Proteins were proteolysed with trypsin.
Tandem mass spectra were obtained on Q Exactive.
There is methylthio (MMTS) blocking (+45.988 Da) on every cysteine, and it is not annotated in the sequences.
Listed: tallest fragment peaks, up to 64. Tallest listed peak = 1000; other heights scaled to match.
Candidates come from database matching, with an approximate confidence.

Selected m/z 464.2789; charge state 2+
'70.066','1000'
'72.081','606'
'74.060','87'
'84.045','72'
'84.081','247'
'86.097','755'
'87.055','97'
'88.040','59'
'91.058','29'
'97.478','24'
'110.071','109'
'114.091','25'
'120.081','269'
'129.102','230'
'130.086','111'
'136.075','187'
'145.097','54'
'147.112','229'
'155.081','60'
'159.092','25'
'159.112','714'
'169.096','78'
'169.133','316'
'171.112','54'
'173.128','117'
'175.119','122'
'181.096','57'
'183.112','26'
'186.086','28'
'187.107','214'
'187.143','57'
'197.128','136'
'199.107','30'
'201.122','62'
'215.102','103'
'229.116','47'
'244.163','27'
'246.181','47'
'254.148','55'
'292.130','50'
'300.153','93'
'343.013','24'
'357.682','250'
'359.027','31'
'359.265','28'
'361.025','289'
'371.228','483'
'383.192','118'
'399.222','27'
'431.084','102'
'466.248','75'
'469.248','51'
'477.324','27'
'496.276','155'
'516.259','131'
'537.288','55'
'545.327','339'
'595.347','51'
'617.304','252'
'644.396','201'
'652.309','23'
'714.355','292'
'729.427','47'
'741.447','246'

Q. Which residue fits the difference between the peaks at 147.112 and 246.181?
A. Here the gap is 99.069, a match for valine (V) with its residue mass of 99.068.

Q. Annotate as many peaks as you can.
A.
y1 +K: 147.112
y2 +V: 246.181
y3 +I: 359.265
y5 +GE: 545.327
y6 +V: 644.396
y7 +P: 741.447
y7++: 371.228
b2 +SV: 187.107
y1-H2O: 129.102
y1-NH3: 130.086
b2-H2O: 169.096
a2: 159.112
int. VP-CO: 169.133
int. VP: 197.128
int. PVG: 254.148
int. GEI: 300.153
int. PVGE: 383.192
int. VGEI: 399.222
int. PVGEI: 496.276
immonium P: 70.066
immonium V: 72.081
immonium E-H2O: 84.045
immonium K-NH3: 84.081
immonium L/I: 86.097

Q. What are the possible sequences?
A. SVPVGEIVK (confidence 99%)

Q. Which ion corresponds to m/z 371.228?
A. The peak at m/z 371.228 is y7++: the last 7 residues (PVGEIVK), charge 2+.

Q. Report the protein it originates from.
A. Protein SDS23 (SDS23, P53172), residues 176 to 184.

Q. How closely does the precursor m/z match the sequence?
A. The calculated m/z equals 464.2791; accordingly, the error equals -0.5 ppm.